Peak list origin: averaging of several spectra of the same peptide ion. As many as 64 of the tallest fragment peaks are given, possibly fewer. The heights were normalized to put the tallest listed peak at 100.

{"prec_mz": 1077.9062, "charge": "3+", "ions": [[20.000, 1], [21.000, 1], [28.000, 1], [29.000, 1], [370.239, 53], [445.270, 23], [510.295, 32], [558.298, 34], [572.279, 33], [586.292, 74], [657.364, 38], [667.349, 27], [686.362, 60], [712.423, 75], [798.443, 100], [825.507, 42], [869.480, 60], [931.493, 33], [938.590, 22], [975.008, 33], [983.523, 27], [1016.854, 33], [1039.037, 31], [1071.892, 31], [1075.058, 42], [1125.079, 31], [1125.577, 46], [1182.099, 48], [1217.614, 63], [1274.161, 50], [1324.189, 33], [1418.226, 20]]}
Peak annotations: 445.270 y5, 558.298 a7, 586.292 b7, 667.349 b8-H2O, 712.423 y8, 798.443 b9, 825.507 y9, 869.480 b10, 931.493 y19²⁺, 938.590 y10, 975.008 y20²⁺, 983.523 b11, 1039.037 y21²⁺, 1071.892 precursor-H2O³⁺, 1125.079 y23²⁺, 1125.577 y23²⁺ iso1, 1182.099 y24²⁺, 1217.614 y25²⁺, 1274.161 y26²⁺
Best hit: LAGGVGMVLANTAQSGEEVVADSHLLPAVAVGAK (0.90)
Mods: none
Chemical formula: C140H235N39O46S
Calculated mass: 3230.6969 Da
Matched intensity: 71%
Bond coverage: 12 of 33
Order taken from the database: L1-M7, T12-A13, G16-H24, P27-V29, A30-K34

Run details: Species of origin: Zea mays. Frag. method: CID.